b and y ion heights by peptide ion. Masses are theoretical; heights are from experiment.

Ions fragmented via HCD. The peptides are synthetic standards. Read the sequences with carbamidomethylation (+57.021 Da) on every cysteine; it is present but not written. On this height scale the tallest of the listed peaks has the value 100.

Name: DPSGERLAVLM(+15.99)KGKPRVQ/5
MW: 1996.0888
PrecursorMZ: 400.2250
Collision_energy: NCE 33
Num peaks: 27
147.076 46 y1
213.087 12 b2
246.145 4 y2
250.153 24 y4++
300.119 4 b3
320.520 4 y8+++
342.711 11 y6++
358.215 7 y9+++
378.188 4 b7++
391.238 7 y10+++
402.246 7 y3
406.759 41 y7++
413.706 4 b8++
414.917 2 y11+++
480.276 37 y8++
499.299 100 y4
504.645 6 y13+++
536.818 46 y9++
547.659 10 y14+++
566.666 31 y15+++
586.353 22 y10++
595.677 11 y16+++
621.871 8 y11++
627.394 14 y5
684.415 59 y6
812.510 15 y7
959.545 2 y8

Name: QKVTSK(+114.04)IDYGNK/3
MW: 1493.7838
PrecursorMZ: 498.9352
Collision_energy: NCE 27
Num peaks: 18
147.113 9 y1
261.156 6 y2
318.177 19 y3
355.179 5 y6++
393.727 4 b6++
450.269 3 b7++
457.277 4 b4
476.248 10 y7++
481.241 52 y4
519.764 11 y8++
544.309 10 b5
570.288 9 y9++
596.267 100 y5
619.822 7 y10++
683.870 6 y11++
709.352 53 y6
951.489 3 y7
1038.521 3 y8

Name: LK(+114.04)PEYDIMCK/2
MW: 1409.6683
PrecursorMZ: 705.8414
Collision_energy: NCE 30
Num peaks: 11
147.113 2 y1
307.143 7 y2
356.229 15 b2
438.184 9 y3
528.230 6 y8++
551.268 6 y4
649.299 9 y9++
666.295 3 y5
829.358 6 y6
958.401 3 y7
1055.454 100 y8

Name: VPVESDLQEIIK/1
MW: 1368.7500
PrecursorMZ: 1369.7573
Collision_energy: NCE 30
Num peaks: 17
197.128 9 b2
373.281 5 y3
425.239 14 b4
502.324 10 y4
512.271 5 b5
627.298 39 b6
630.382 20 y5
740.383 31 b7
743.466 39 y6
858.493 7 y7
868.441 35 b8
945.525 16 y8
997.484 100 b9
1074.568 9 y9
1110.568 50 b10
1223.652 15 b11
1270.689 12 y11

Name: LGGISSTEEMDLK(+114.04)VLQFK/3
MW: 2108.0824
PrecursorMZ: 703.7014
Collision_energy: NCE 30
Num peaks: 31
147.113 29 y1
171.113 67 b2
228.134 100 b3
268.166 3 y4++
294.181 69 y2
341.218 21 b4
422.240 52 y3
428.250 5 b5
438.769 9 y6++
495.311 11 y7++
535.324 73 y4
618.344 8 y9++
634.392 65 y5
682.866 11 y10++
745.373 7 b8
747.387 16 y11++
797.911 23 y12++
841.427 30 y13++
874.415 9 b9
876.530 51 y6
884.943 85 y14++
941.485 18 y15++
969.996 14 y16++
998.506 57 y17++
1104.641 44 y8
1120.483 11 b11
1235.682 36 y9
1364.724 25 y10
1475.705 5 b13
1493.767 11 y11
1594.815 7 y12

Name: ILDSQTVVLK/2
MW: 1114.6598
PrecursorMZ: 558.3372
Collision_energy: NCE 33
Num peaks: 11
147.113 13 y1
227.175 21 b2
260.197 11 y2
342.202 5 b3
359.265 19 y3
458.334 9 y4
559.381 10 y5
687.440 4 y6
774.472 24 y7
889.499 100 y8
1002.583 40 y9